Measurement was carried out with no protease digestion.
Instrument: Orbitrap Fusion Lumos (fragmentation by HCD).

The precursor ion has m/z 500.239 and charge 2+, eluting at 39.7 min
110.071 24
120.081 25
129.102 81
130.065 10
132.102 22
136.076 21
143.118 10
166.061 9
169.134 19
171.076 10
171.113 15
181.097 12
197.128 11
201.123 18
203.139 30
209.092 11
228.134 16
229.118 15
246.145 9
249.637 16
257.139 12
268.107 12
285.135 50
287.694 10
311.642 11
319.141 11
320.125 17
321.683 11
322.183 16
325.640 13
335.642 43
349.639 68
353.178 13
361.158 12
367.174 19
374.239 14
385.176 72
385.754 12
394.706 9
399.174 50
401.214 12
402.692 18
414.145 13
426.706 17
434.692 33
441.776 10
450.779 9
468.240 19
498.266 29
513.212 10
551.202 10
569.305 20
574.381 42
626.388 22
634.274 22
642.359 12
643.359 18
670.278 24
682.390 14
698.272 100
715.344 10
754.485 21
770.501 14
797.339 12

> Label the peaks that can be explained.
110.07 [H immonium], 120.08 [F immonium], 132.10 [y1], 203.14 [y2], 257.14 [a2], 285.14 [b2], 349.64 [b5++], 394.71 [y7-CH4SO++], 399.17 [b6++], 414.15 [internal HEM(ox)], 426.71 [y7++], 434.69 [b7++], 468.24 [p-CH4SO++], 513.21 [internal EM(ox)HV], 551.20 [internal HEM(ox)H], 634.27 [b5-CH4SO], 670.28 [a5], 698.27 [b5], 715.34 [y6], 797.34 [b6]

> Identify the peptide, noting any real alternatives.
FHEM(ox)HVAL
Reliability: near certain

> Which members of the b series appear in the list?
b2, b5, b6 and b7.

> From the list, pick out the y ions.
y1, y2, y6 and y7.